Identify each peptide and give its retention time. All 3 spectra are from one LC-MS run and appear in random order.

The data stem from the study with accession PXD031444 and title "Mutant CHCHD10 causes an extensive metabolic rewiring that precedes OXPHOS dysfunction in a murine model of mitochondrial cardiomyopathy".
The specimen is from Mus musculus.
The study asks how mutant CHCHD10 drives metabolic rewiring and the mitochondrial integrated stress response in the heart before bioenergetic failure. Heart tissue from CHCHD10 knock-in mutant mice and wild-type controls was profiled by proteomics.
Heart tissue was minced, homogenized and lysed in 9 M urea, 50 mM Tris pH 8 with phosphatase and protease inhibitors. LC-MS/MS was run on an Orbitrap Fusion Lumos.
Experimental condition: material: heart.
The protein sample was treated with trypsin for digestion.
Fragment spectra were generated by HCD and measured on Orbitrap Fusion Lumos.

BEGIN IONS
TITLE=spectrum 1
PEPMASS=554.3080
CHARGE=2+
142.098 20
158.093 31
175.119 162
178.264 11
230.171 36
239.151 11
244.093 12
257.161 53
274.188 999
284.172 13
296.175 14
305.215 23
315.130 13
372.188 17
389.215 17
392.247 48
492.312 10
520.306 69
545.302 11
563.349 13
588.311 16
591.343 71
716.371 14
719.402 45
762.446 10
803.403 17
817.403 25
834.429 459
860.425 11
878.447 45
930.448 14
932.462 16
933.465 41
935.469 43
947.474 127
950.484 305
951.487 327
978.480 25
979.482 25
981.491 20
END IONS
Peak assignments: y1 +R (175.119) | y2 +V (274.188) | y3 +D (389.215) | y5 +AQ (588.311) | y6 +Q (716.371) | b1 +[TMTpro]-S (392.247) | b2 +Q (520.306) | b3 +A (591.343) | b4 +Q (719.402) | b5 +D (834.429) | y1-17 (158.093) | y2-17 (257.161) | y3-17 (372.188) | b5-17 (817.403) | a2 (492.312) | a3 (563.349) | precursor-18(2+) (545.302) | QD internal (244.093) | AQD internal (315.130) | intact tag (305.215)
Top candidate: [TMTpro]-SQAQDVR
Match confidence: 0.99
Other contenders: nothing close
Retention time: 10.4 min

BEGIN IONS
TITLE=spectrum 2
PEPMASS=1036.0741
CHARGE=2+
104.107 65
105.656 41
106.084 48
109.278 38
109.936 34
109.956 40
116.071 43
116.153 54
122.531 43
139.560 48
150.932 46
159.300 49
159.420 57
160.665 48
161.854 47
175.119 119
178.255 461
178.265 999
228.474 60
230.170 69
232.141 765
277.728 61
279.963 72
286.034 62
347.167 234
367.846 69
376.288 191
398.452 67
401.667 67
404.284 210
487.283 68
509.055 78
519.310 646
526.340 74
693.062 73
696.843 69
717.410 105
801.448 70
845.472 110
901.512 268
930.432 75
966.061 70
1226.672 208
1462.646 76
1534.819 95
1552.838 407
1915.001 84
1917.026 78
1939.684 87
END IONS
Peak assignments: y1 +R (175.119) | y2 +G (232.141) | y3 +N[Deamidated] (347.167) | y8 (901.512) | y11 +PID (1226.672) | y14 +PTQ (1552.838) | b1 +[TMTpro]-V (404.284) | b2 +D (519.310) | b4 +PT (717.410) | b5 +Q (845.472) | y14-18 (1534.819) | a1 (376.288)
Top candidate: [TMTpro]-VDPTQPIDLTQLVN[Deamidated]GR
Match confidence: 0.99
Other contenders: nothing close
Retention time: 81.0 min

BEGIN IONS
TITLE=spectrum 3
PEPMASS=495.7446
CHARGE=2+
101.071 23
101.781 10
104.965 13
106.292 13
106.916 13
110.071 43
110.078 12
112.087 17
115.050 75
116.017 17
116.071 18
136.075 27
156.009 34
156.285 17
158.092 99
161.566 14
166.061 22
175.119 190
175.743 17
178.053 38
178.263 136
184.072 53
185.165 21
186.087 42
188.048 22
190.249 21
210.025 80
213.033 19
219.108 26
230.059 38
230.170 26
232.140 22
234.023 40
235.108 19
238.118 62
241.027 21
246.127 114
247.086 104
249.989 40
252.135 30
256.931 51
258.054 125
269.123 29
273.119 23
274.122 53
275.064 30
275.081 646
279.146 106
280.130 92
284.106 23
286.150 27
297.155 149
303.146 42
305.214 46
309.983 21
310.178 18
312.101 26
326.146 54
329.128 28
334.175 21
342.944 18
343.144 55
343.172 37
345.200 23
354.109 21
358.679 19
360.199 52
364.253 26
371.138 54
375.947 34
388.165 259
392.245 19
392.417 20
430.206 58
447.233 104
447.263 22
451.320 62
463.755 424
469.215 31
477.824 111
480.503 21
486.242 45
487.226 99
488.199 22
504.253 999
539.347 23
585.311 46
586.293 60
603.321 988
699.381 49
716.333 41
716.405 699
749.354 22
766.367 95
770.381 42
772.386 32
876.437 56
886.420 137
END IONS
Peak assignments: y1 +R (175.119) | y3 +GQ (360.199) | y4 +S (447.233) | y5 +G (504.253) | y6 +V (603.321) | y7 +L (716.405) | y8 +C[Carbamidomethyl] (876.437) | b2 +NC[Carbamidomethyl] (275.081) | b3 +L (388.165) | y1-17 (158.092) | y2-17 (286.150) | y3-17 (343.172) | y4-17 (430.206) | y5-18 (486.242) | y6-18 (585.311) | y6-17 (586.293) | y7-17 (699.381) | b2-17 (258.054) | b3-17 (371.138) | a2 (247.086) | GQ internal (186.087) | C[Carbamidomethyl]L-28 internal (246.127) | SGQ internal (273.119) | C[Carbamidomethyl]L internal (274.122) | imm Q (101.071) | imm R-17 (112.087)
Top candidate: NC[Carbamidomethyl]LVGSGQR
Match confidence: 0.99
Other contenders: nothing close
Retention time: 10.8 min